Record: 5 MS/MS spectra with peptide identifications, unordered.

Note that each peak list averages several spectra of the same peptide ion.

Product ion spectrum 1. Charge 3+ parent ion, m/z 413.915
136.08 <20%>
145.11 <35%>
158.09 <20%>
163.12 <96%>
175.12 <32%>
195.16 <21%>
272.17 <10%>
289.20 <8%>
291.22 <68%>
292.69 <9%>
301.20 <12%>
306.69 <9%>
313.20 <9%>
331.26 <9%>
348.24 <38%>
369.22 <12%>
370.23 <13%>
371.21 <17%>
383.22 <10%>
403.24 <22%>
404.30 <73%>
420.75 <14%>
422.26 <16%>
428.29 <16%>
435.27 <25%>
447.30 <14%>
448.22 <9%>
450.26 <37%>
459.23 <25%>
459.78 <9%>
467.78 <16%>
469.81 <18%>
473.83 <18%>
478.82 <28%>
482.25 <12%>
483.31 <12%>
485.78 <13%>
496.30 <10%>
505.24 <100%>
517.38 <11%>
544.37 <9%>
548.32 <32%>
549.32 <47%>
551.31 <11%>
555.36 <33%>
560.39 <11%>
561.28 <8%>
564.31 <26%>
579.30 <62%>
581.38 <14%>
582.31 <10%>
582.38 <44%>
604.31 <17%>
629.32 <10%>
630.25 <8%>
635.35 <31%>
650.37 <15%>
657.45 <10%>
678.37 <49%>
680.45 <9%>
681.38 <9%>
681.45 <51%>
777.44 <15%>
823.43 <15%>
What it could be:
1. (itraq4)-K(itraq4)STAELFR (confidence 90%)
Theoretical neutral mass: 1238.7227 Da
Species: Plasmodium falciparum
Fragment annotation:
136.08 <20%> = ?
145.11 <35%> = whole tag
158.09 <20%> = y(1)-NH3
163.12 <96%> = ?
175.12 <32%> = y(1)
195.16 <21%> = ?
272.17 <10%> = ?
289.20 <8%> = ?
291.22 <68%> = ?
292.69 <9%> = ?
301.20 <12%> = ?
306.69 <9%> = ?
313.20 <9%> = ?
331.26 <9%> = ?
348.24 <38%> = ?
369.22 <12%> = ?
370.23 <13%> = ?
371.21 <17%> = ?
383.22 <10%> = ?
403.24 <22%> = b(5)++
404.30 <73%> = ?
420.75 <14%> = ?
422.26 <16%> = ?
428.29 <16%> = ?
435.27 <25%> = y(3)
447.30 <14%> = ?
448.22 <9%> = ?
450.26 <37%> = ?
459.23 <25%> = ?
459.78 <9%> = b(6)++
467.78 <16%> = ?
469.81 <18%> = ?
473.83 <18%> = ?
478.82 <28%> = ?
482.25 <12%> = ?
483.31 <12%> = ?
485.78 <13%> = ?
496.30 <10%> = ?
505.24 <100%> = ?
517.38 <11%> = ?
544.37 <9%> = ?
548.32 <32%> = ?
549.32 <47%> = ?
551.31 <11%> = ?
555.36 <33%> = ?
560.39 <11%> = ?
561.28 <8%> = ?
564.31 <26%> = y(4)
579.30 <62%> = ?
581.38 <14%> = ?
582.31 <10%> = ?
582.38 <44%> = ?
604.31 <17%> = ?
629.32 <10%> = ?
630.25 <8%> = ?
635.35 <31%> = y(5)
650.37 <15%> = ?
657.45 <10%> = ?
678.37 <49%> = ?
680.45 <9%> = ?
681.38 <9%> = ?
681.45 <51%> = ?
777.44 <15%> = ?
823.43 <15%> = y(7)

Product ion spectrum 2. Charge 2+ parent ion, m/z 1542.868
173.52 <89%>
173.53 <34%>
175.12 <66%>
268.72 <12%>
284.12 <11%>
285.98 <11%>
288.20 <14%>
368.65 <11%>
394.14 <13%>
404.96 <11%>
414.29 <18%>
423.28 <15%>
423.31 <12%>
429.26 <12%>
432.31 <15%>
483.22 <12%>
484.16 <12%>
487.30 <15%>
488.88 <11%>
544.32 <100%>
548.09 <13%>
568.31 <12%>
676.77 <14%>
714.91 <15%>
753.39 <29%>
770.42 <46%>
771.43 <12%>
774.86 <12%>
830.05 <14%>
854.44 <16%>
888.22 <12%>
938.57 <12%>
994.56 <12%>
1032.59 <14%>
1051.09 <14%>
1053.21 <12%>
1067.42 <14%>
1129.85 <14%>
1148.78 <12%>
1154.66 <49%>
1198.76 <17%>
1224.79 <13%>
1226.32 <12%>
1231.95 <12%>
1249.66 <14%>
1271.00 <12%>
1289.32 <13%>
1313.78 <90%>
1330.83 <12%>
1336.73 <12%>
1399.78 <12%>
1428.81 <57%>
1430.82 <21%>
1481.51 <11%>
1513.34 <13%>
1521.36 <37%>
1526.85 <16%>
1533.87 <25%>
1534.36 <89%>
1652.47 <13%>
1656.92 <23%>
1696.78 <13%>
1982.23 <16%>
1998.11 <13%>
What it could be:
1. (itraq4)-LRDINK(itraq4)VADDLLFEGLLTPEGAQIR (confidence 99%)
Theoretical neutral mass: 3083.7223 Da
Fragment annotation:
173.52 <89%> = ?
173.53 <34%> = ?
175.12 <66%> = y(1)
268.72 <12%> = ?
284.12 <11%> = internal PEG
285.98 <11%> = ?
288.20 <14%> = y(2)
368.65 <11%> = ?
394.14 <13%> = ?
404.96 <11%> = ?
414.29 <18%> = b(2)
423.28 <15%> = ?
423.31 <12%> = ?
429.26 <12%> = ?
432.31 <15%> = ?
483.22 <12%> = internal PEGAQ
484.16 <12%> = ?
487.30 <15%> = y(4)
488.88 <11%> = ?
544.32 <100%> = y(5)
548.09 <13%> = ?
568.31 <12%> = ?
676.77 <14%> = ?
714.91 <15%> = ?
753.39 <29%> = y(7)-NH3
770.42 <46%> = y(7)
771.43 <12%> = y(7) isotope
774.86 <12%> = ?
830.05 <14%> = ?
854.44 <16%> = y(8)-NH3
888.22 <12%> = ?
938.57 <12%> = ?
994.56 <12%> = b(15)++
1032.59 <14%> = ?
1051.09 <14%> = b(16)++
1053.21 <12%> = ?
1067.42 <14%> = ?
1129.85 <14%> = ?
1148.78 <12%> = ?
1154.66 <49%> = y(11)
1198.76 <17%> = b(8)
1224.79 <13%> = ?
1226.32 <12%> = ?
1231.95 <12%> = ?
1249.66 <14%> = ?
1271.00 <12%> = ?
1289.32 <13%> = ?
1313.78 <90%> = b(9)
1330.83 <12%> = ?
1336.73 <12%> = ?
1399.78 <12%> = ?
1428.81 <57%> = b(10)
1430.82 <21%> = ?
1481.51 <11%> = ?
1513.34 <13%> = ?
1521.36 <37%> = ?
1526.85 <16%> = ?
1533.87 <25%> = precursor-H2O++
1534.36 <89%> = precursor-NH3++
1652.47 <13%> = ?
1656.92 <23%> = y(15)
1696.78 <13%> = ?
1982.23 <16%> = ?
1998.11 <13%> = ?

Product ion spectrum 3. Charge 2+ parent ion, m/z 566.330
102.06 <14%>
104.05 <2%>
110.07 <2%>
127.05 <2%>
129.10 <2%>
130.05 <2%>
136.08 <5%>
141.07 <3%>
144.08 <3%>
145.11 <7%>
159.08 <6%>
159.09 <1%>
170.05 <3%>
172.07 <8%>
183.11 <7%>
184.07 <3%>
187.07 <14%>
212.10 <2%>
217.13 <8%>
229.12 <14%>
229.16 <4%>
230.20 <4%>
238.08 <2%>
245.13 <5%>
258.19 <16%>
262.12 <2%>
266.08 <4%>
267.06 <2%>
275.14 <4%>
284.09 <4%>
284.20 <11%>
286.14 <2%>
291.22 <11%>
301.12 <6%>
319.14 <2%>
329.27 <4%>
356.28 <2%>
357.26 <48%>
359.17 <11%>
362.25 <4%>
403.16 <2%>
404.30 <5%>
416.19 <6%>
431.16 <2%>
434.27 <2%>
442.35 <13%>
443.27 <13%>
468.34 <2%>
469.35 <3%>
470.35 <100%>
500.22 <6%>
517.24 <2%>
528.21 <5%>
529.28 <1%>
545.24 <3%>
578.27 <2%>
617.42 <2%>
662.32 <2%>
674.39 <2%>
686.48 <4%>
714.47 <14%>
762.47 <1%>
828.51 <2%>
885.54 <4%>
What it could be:
1. (itraq4)-LVLPFNGEV (confidence 99%)
Theoretical neutral mass: 1130.6457 Da
Species: Plasmodium falciparum
Fragment annotation:
102.06 <14%> = Imm-E
104.05 <2%> = ?
110.07 <2%> = ?
127.05 <2%> = ?
129.10 <2%> = ?
130.05 <2%> = ?
136.08 <5%> = ?
141.07 <3%> = ?
144.08 <3%> = internal NG-CO
145.11 <7%> = whole tag
159.08 <6%> = internal GE-CO
159.09 <1%> = ?
170.05 <3%> = ?
172.07 <8%> = internal NG
183.11 <7%> = ?
184.07 <3%> = ?
187.07 <14%> = internal GE
212.10 <2%> = ?
217.13 <8%> = internal PF-CO
229.12 <14%> = y(2)-H2O
229.16 <4%> = ?
230.20 <4%> = a(1)
238.08 <2%> = ?
245.13 <5%> = internal PF
258.19 <16%> = b(1)
262.12 <2%> = internal FN
266.08 <4%> = ?
267.06 <2%> = ?
275.14 <4%> = ?
284.09 <4%> = ?
284.20 <11%> = ?
286.14 <2%> = y(3)-H2O
291.22 <11%> = ?
301.12 <6%> = internal NGE
319.14 <2%> = internal FNG
329.27 <4%> = a(2)
356.28 <2%> = ?
357.26 <48%> = b(2)
359.17 <11%> = internal PFN
362.25 <4%> = ?
403.16 <2%> = ?
404.30 <5%> = ?
416.19 <6%> = internal PFNG
431.16 <2%> = ?
434.27 <2%> = ?
442.35 <13%> = a(3)
443.27 <13%> = ?
468.34 <2%> = ?
469.35 <3%> = ?
470.35 <100%> = b(3)
500.22 <6%> = ?
517.24 <2%> = ?
528.21 <5%> = ?
529.28 <1%> = ?
545.24 <3%> = internal PFNGE
578.27 <2%> = ?
617.42 <2%> = ?
662.32 <2%> = y(6)
674.39 <2%> = ?
686.48 <4%> = a(5)
714.47 <14%> = b(5)
762.47 <1%> = ?
828.51 <2%> = b(6)
885.54 <4%> = b(7)

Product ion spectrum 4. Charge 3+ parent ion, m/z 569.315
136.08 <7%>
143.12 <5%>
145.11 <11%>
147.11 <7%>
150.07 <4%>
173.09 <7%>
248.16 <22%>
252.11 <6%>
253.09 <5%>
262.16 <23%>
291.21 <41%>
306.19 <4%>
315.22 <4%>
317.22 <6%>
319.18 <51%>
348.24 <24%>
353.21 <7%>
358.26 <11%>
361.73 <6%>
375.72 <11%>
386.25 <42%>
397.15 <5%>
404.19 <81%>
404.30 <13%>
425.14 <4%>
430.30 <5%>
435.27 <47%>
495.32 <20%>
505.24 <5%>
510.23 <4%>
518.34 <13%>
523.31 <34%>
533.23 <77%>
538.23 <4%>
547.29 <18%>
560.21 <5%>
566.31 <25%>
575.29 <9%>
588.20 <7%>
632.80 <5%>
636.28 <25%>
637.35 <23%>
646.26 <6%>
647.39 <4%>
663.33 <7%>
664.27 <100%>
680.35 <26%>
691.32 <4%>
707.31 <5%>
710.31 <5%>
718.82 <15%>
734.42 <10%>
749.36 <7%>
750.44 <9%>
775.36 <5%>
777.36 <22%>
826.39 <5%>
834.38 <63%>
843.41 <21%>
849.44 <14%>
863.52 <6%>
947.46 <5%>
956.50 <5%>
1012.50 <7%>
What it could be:
1. (itraq4)-IGAHNLLYNMSGK(itraq4) (confidence 99%)
Theoretical neutral mass: 1704.9225 Da
Fragment annotation:
136.08 <7%> = Imm-Y
143.12 <5%> = ?
145.11 <11%> = whole tag
147.11 <7%> = ?
150.07 <4%> = ?
173.09 <7%> = ?
248.16 <22%> = ?
252.11 <6%> = ?
253.09 <5%> = ?
262.16 <23%> = b(4)++
291.21 <41%> = y(1)
306.19 <4%> = ?
315.22 <4%> = b(2)
317.22 <6%> = ?
319.18 <51%> = b(5)++
348.24 <24%> = y(2)
353.21 <7%> = ?
358.26 <11%> = a(3)
361.73 <6%> = ?
375.72 <11%> = b(6)++
386.25 <42%> = b(3)
397.15 <5%> = ?
404.19 <81%> = ?
404.30 <13%> = ?
425.14 <4%> = ?
430.30 <5%> = ?
435.27 <47%> = y(3)
495.32 <20%> = a(4)
505.24 <5%> = ?
510.23 <4%> = ?
518.34 <13%> = ?
523.31 <34%> = b(4)
533.23 <77%> = ?
538.23 <4%> = ?
547.29 <18%> = ?
560.21 <5%> = ?
566.31 <25%> = y(4)
575.29 <9%> = ?
588.20 <7%> = ?
632.80 <5%> = ?
636.28 <25%> = ?
637.35 <23%> = b(5)
646.26 <6%> = ?
647.39 <4%> = ?
663.33 <7%> = y(5)-NH3
664.27 <100%> = ?
680.35 <26%> = y(5)
691.32 <4%> = ?
707.31 <5%> = ?
710.31 <5%> = ?
718.82 <15%> = ?
734.42 <10%> = ?
749.36 <7%> = ?
750.44 <9%> = b(6)
775.36 <5%> = ?
777.36 <22%> = ?
826.39 <5%> = y(6)-NH3
834.38 <63%> = ?
843.41 <21%> = y(6)
849.44 <14%> = ?
863.52 <6%> = b(7)
947.46 <5%> = ?
956.50 <5%> = y(7)
1012.50 <7%> = ?

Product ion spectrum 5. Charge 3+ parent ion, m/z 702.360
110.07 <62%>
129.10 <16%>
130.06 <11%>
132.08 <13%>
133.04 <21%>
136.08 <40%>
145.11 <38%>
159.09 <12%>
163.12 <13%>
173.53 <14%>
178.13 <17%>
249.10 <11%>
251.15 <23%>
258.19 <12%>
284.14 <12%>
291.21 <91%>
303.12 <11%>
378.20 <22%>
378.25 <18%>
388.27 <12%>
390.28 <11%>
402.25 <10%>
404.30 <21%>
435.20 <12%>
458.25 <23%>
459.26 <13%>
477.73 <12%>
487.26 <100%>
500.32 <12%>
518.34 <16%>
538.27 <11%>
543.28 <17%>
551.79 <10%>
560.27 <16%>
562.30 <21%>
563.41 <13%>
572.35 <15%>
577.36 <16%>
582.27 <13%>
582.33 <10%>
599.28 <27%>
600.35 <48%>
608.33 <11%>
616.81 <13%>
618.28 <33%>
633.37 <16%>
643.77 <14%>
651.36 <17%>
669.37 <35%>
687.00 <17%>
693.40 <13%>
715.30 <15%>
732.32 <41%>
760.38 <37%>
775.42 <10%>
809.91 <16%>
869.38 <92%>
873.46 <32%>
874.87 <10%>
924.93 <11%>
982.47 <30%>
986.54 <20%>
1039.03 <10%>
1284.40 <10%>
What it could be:
1. (itraq4)-INDLC(cam)LLHLHNC(cam)PWR (confidence 99%)
Theoretical neutral mass: 2104.0581 Da
Fragment annotation:
110.07 <62%> = Imm-H
129.10 <16%> = ?
130.06 <11%> = ?
132.08 <13%> = ?
133.04 <21%> = Imm-C(cam)
136.08 <40%> = ?
145.11 <38%> = whole tag
159.09 <12%> = Imm-W
163.12 <13%> = ?
173.53 <14%> = ?
178.13 <17%> = ?
249.10 <11%> = ?
251.15 <23%> = internal LH
258.19 <12%> = b(1)
284.14 <12%> = internal PW
291.21 <91%> = ?
303.12 <11%> = ?
378.20 <22%> = ?
378.25 <18%> = ?
388.27 <12%> = ?
390.28 <11%> = ?
402.25 <10%> = ?
404.30 <21%> = ?
435.20 <12%> = y(6)++
458.25 <23%> = y(3)
459.26 <13%> = a(3)
477.73 <12%> = ?
487.26 <100%> = b(3)
500.32 <12%> = ?
518.34 <16%> = ?
538.27 <11%> = ?
543.28 <17%> = ?
551.79 <10%> = ?
560.27 <16%> = y(8)++
562.30 <21%> = b(8)++
563.41 <13%> = ?
572.35 <15%> = a(4)
577.36 <16%> = ?
582.27 <13%> = ?
582.33 <10%> = b(4)-H2O
599.28 <27%> = ?
600.35 <48%> = b(4)
608.33 <11%> = ?
616.81 <13%> = y(9)++
618.28 <33%> = y(4)
633.37 <16%> = ?
643.77 <14%> = ?
651.36 <17%> = ?
669.37 <35%> = ?
687.00 <17%> = ?
693.40 <13%> = ?
715.30 <15%> = y(5)-NH3
732.32 <41%> = y(5)
760.38 <37%> = b(5)
775.42 <10%> = ?
809.91 <16%> = y(12)++
869.38 <92%> = y(6)
873.46 <32%> = b(6)
874.87 <10%> = ?
924.93 <11%> = ?
982.47 <30%> = y(7)
986.54 <20%> = b(7)
1039.03 <10%> = ?
1284.40 <10%> = ?

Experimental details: Source organism: Plasmodium falciparum. Fragmentation mode: HCD.